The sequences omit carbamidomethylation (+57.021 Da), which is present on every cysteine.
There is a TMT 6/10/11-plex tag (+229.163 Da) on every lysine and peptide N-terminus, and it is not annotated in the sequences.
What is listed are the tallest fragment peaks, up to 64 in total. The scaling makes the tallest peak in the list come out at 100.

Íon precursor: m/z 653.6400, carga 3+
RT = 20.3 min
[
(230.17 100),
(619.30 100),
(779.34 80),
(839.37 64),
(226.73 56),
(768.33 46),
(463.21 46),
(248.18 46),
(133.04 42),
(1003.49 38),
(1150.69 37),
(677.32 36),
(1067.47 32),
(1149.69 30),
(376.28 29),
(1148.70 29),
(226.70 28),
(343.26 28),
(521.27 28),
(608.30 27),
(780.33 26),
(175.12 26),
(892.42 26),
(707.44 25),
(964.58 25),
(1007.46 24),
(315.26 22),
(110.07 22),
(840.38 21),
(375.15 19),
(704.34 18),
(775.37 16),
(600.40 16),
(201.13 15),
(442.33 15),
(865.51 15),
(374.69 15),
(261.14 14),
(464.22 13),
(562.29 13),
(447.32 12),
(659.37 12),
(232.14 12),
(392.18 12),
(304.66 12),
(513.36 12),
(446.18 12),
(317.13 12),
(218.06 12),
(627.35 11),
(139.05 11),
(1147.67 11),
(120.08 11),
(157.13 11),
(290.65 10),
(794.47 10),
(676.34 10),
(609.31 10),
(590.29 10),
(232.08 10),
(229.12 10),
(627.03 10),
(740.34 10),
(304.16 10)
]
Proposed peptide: M[Oxidation]SGSCALDLCGVACGR
Chance of being right: 0.99
Other possibilities: none close
Modifications: oxidation on M1
Chemical formula: C73[13C]4H132N23[15N]O27S4
Share of listed intensity explained: 55%
Backbone bonds with an ion: 13 of 15
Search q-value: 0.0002
Residues the ladder does not order: M1-G3
Fragment matches:
m/z 175.12: y1
m/z 232.14: y2
m/z 392.18: y3
m/z 463.21: y4
m/z 562.29: y5
m/z 619.30: y6
m/z 779.34: y7
m/z 892.42: y8
m/z 1007.46: y9
m/z 521.27: b3
m/z 608.30: b4
m/z 768.33: b5
m/z 839.37: b6
m/z 1067.47: b8
m/z 375.15: y3-17
m/z 446.18: y4-17
m/z 590.29: b4-18
m/z 704.34: b5-64
m/z 775.37: b6-64
m/z 1003.49: b8-64
m/z 740.34: a5
m/z 317.13: internal CGV
m/z 133.04: Imm-C(cam)
m/z 230.17: intact tag
m/z 464.22: y4 M+1
m/z 780.33: y7 M+1
m/z 840.38: b6 M+1
Likely co-fragmented peptide: IVASPYAK, 2+, precursor 653.92. Ions: y1 376.28, b2 442.33, y2 447.32, b3 513.36, b4 600.40, y4 707.44, y5 794.47, y6 865.51, y7 964.58

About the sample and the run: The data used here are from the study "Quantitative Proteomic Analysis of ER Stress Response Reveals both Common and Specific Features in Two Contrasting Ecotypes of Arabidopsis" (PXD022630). The sample was obtained from Arabidopsis thaliana. Enzyme: trypsin. These are HCD spectra acquired on Q Exactive.